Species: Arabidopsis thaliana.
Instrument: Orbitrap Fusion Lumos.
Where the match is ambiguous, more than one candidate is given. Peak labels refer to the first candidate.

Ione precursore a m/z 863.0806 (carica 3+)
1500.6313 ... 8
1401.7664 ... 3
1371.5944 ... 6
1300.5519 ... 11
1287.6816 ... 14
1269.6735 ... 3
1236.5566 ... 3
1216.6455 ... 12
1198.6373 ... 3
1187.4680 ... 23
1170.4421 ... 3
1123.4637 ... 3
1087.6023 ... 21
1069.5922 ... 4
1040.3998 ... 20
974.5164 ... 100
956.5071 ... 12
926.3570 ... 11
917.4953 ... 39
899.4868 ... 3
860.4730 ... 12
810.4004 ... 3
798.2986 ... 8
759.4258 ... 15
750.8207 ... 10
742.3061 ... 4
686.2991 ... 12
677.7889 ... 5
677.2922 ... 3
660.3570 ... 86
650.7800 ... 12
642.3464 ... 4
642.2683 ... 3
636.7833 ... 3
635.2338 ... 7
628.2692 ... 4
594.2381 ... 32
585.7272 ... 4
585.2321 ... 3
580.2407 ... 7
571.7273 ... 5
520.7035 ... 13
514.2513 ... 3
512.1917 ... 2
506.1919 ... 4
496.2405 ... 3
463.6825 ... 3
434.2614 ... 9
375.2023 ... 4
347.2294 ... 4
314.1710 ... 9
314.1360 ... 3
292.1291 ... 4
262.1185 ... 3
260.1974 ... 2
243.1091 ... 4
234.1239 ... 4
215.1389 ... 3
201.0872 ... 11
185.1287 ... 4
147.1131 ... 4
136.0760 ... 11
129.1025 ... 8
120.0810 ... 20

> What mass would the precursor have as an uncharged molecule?
2586.220 Da, i.e. (m/z − 1.00728) × 3.

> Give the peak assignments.
* 147.11 = y1+ +K
* 260.20 = y2+ +L
* 347.23 = y3+ +S
* 434.26 = y4+ +S
* 660.36 = y6+ +PE
* 759.43 = y7+ +V
* 860.47 = y8+ +T
* 917.50 = y9+ +G
* 974.52 = y10+ +G
* 1087.60 = y11+ +L
* 1216.65 = y12+ +E
* 1287.68 = y13+ +A
* 506.19 = b4+
* 635.23 = b5+ +E
* 798.30 = b6+ +Y
* 926.36 = b7+ +Q
* 463.68 = b7++
* 1040.40 = b8+ +N
* 520.70 = b8++
* 1187.47 = b9+ +F
* 594.24 = b9++
* 1300.55 = b10+ +L
* 650.78 = b10++
* 1371.59 = b11+ +A
* 686.30 = b11++
* 1500.63 = b12+ +E
* 750.82 = b12++
* 129.10 = y1-H2O+
* 642.35 = y6-H2O+
* 899.49 = y9-H2O+
* 956.51 = y10-H2O+
* 1069.59 = y11-H2O+
* 1198.64 = y12-H2O+
* 1269.67 = y13-H2O+
* 512.19 = b8-NH3++
* 1123.46 = b9-CH4SO+
* 1170.44 = b9-NH3+
* 585.23 = b9-H2O++
* 585.73 = b9-NH3++
* 1236.56 = b10-CH4SO+
* 642.27 = b10-NH3++
* 677.29 = b11-H2O++
* 677.79 = b11-NH3++
* 742.31 = b12-NH3++
* 185.13 = LA internal
* 201.09 = AE internal
* 234.12 = NF-CO internal
* 243.11 = QN internal
* 262.12 = NF internal
* 292.13 = YQ internal
* 314.14 = PES internal
* 314.17 = LAE internal
* 375.20 = NFL internal
* 514.25 = PESSL internal
* 120.08 = imm(F)
* 136.08 = imm(Y)

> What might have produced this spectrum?
KM(+15.99)DDEYQNFLAELGGTVPESSLK (prob. 0.99)

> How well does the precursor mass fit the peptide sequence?
Theoretical m/z = 863.0793, thus error = +1.6 ppm.

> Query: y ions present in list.
y1, y2, y3, y4, y6, y7, y8, y9, y10, y11, y12 and y13.

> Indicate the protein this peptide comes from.
Splicing factor-like protein 1 (SF1, Q9LU44), residues 411 to 433.

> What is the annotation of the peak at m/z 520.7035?
For m/z 520.7035, the assignment is b8++: the first 8 residues (KMDDEYQN), charge 2+.